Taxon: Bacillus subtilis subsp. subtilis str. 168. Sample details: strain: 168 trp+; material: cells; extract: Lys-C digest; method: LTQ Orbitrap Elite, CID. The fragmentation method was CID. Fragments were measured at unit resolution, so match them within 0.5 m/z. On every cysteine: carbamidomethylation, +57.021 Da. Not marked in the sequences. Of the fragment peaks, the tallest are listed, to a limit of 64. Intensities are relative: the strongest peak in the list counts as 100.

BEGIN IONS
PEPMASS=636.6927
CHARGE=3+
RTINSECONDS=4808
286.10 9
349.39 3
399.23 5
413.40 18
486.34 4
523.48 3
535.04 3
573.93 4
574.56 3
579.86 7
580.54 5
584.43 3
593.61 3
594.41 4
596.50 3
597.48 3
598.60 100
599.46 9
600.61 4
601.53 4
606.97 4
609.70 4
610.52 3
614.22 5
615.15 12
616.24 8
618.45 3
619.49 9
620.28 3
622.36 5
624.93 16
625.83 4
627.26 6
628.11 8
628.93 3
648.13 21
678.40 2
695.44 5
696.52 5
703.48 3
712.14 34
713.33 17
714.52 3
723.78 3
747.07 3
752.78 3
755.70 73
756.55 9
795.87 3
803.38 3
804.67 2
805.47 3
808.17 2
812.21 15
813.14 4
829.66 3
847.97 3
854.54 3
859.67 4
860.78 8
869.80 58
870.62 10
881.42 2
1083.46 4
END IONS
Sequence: GIDLSQVPTGDPLGRVRK
How sure: very strong
Intensity explained: 58%
Backbone bonds with an ion: 8 of 17
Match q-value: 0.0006
From protein: Dihydrolipoyllysine-residue succinyltransferase component of 2-oxoglutarate dehydrogenase complex (odhB, P16263)
Location: 136-153
Taxon: Bacillus subtilis
Precursor neutral mass: 1907.056 Da
Residues whose order the peaks leave open: G1-I2, P8-D11, P12-R17
Annotated peaks:
ion	m/z
b3	286.10
b4	399.23
y7 2+	413.40
b5	486.34
y11 2+	598.60
b6	614.22
y12 2+	648.13
y13 2+	712.14
y14 2+	755.70
y15 2+	812.21
y16 2+	869.80
b17 2+	881.42
b11	1083.46